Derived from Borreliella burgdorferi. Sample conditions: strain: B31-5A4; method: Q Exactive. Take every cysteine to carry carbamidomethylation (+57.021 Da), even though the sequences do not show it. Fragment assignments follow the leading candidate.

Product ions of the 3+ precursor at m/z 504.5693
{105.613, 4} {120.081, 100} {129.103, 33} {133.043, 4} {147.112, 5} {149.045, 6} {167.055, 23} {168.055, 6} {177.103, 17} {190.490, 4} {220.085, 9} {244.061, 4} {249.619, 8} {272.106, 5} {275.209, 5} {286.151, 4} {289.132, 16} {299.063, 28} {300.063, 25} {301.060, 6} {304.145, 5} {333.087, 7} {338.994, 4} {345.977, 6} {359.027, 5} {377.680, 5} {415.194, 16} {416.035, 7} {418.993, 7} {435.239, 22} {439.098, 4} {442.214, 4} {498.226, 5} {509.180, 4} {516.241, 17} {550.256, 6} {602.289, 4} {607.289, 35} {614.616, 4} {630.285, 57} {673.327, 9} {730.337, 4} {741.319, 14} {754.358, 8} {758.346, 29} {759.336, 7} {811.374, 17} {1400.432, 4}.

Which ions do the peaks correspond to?
y1 at 147.112; y2 at 275.209; y3 at 435.239; y4 at 550.256; y5 at 607.289; y5++ at 304.145; y6 at 754.358; y6++ at 377.680; y7 at 811.374; b2 at 286.151; b3 at 415.194; b4 at 516.241; b5 at 630.285; b7 at 758.346; y1-H2O at 129.103; b4-H2O at 498.226; b4-H2O++ at 249.619; b7-NH3 at 741.319; a5 at 602.289; internal CK at 289.132; internal GDC at 333.087; immonium F at 120.081; immonium C(cam) at 133.043

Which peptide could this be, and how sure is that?
REETNAGFGDCKK (prob. 99%)

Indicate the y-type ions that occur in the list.
y1, y2, y3, y4, y5, y6 and y7.

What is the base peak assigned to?
The m/z 120.081 peak is immonium F, meaning the immonium ion of phenylalanine.

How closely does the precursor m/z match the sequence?
Theoretical m/z = 504.5684, thus error = +1.7 ppm.

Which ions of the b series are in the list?
b2, b3, b4, b5 and b7.